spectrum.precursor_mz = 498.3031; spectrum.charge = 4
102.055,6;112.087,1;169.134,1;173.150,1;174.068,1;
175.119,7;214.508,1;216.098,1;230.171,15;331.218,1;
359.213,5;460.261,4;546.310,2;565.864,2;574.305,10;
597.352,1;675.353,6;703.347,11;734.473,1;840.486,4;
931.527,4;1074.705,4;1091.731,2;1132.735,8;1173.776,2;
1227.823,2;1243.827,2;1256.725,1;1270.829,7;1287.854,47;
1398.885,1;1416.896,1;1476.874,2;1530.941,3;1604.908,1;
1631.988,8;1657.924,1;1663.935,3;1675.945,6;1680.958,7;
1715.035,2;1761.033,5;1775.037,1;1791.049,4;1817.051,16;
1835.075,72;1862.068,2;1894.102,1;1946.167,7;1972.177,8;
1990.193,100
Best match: [TMT6plex]-ETNEPVK[TMT6plex]TK[TMT6plex]TR [99%]
Chemical formula: C78[13C]12H155N20[15N]3O26; Calculated mass: 1989.1827 Da; Precursor mass error: +0.3 ppm; Share of listed intensity explained: 60%; Bonds covered: 8 of 10; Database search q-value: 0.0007; Protein match: X-ray repair cross-complementing protein 6 (XRCC6, P12956); Position in protein: 291-301; Neutral mass: 1989.183 Da
Annotation: 175.119 y1 | 734.473 y4 | 1091.731 y5 | 1287.854 y7 | 1416.896 y8 | 1530.941 y9 | 1631.988 y10 | 359.213 b1 | 460.261 b2 | 574.305 b3 | 703.347 b4 | 1256.725 b7 | 1715.035 b9 | 1074.705 y5-NH3 | 1173.776 y6-NH3 | 1270.829 y7-NH3 | 1398.885 y8-H2O | 331.218 a1 | 546.310 a3 | 675.353 a4 | 1990.193 prec | 102.055 Imm-E | 112.087 Imm-R-NH3 | 230.171 tag ion

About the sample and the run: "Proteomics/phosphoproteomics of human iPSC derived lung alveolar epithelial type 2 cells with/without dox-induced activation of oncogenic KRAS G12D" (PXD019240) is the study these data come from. Source species: Homo sapiens. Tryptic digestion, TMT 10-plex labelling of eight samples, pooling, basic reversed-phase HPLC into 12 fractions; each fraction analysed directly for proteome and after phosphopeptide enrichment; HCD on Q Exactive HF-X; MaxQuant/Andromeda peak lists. Recorded for this sample: strain: iPSC line with NKX2-1 GFP and SFTPC tdTomato reporters; material: iPSC-derived alveolar epithelial type 2 cells; genotype: doxycycline-inducible KRAS G12D in AAVS1; extract: whole proteome; tmt mix: doxycycline vs vehicle. Digestion protease: trypsin. Spectra were acquired on Q Exactive HF-X. Note that fragments of known charge are reported as if singly charged.